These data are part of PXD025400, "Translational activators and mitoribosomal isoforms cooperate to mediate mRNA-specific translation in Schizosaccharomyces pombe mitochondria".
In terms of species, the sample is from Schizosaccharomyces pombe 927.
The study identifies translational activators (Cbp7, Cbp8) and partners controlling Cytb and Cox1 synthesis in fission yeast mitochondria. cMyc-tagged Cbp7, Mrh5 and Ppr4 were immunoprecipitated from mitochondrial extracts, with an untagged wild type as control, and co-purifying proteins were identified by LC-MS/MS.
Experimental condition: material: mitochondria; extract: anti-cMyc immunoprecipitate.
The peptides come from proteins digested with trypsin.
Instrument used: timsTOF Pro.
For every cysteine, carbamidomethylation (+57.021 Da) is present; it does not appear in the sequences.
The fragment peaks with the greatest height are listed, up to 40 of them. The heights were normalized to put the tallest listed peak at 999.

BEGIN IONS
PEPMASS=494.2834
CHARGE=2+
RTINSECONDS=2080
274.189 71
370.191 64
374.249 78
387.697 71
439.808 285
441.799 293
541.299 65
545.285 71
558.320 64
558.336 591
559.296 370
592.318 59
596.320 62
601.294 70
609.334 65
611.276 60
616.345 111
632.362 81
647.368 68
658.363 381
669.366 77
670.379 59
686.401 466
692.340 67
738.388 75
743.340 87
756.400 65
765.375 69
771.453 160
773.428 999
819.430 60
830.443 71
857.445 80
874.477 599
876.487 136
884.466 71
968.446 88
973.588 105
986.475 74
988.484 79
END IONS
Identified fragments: 274.189 -> y2 | 558.336 -> y5 | 686.401 -> y6 | 773.428 -> y7 | 874.477 -> y8 | 601.294 -> b6 | 669.366 -> y6-NH3 | 756.400 -> y7-NH3 | 857.445 -> y8-NH3
Best match: ITSQGNLVR
Confidence: high, 99%
Modified residues: none; Explained intensity: 47%; Backbone bonds with an ion: 6 of 8; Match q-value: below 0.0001; Source protein: Histidine--tRNA ligase, mitochondrial (hts1, O43011); Position in protein: 37-45; Taxon: Schizosaccharomyces pombe; Measured neutral mass: 986.552 Da; Order taken from the database: G5-N6, V8-R9